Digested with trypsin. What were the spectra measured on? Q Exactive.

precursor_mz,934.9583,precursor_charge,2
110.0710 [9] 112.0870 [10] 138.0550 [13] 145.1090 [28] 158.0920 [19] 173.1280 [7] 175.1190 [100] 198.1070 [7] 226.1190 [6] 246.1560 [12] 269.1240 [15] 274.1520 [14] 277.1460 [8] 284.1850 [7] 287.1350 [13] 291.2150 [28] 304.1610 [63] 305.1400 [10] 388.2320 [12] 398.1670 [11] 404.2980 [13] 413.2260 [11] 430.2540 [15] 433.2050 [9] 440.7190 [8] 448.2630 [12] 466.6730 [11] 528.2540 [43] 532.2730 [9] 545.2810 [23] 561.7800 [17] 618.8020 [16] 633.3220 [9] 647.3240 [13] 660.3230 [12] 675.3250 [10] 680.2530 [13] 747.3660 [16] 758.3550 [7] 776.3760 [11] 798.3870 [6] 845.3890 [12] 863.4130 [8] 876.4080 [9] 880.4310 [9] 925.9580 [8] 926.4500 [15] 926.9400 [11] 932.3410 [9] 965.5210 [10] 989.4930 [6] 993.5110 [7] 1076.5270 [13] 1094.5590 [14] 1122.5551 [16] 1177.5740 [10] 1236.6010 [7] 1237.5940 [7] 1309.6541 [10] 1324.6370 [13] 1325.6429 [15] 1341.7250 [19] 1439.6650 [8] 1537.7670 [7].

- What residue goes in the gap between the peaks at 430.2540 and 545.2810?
  Difference 115.0270, in line with aspartate (D) (residue mass 115.0269).

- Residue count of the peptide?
  14 residues in total.

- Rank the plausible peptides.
    [iTRAQ4plex]-ERDFTSLENTVEER	99%

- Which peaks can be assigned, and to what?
  y1	175.1190
y2	304.1610
b3-NH3	528.2540
whole tag	145.1090
b3	545.2810
y1-NH3	158.0920
b8++	561.7800
y6	747.3660
b9++	618.8020
b8	1122.5551
p-NH3++	926.4500
b2	430.2540
y11 isotope	1325.6429
b1	274.1520
a8	1094.5590
y2-NH3	287.1350
y9	1076.5270
y11	1324.6370
b10-H2O++	660.3230
a1	246.1560
b2-NH3	413.2260
b5-NH3	776.3760
b4-NH3	675.3250
y10	1177.5740
a7	965.5210
imm(R-NH3)	112.0870
y3	433.2050
y5	633.3220
b6	880.4310
y7	876.4080
y4	532.2730
p-H2O++	925.9580
y12	1439.6650
b9 isotope	1237.5940
b9	1236.6010
b7	993.5110
y13++	798.3870
y8	989.4930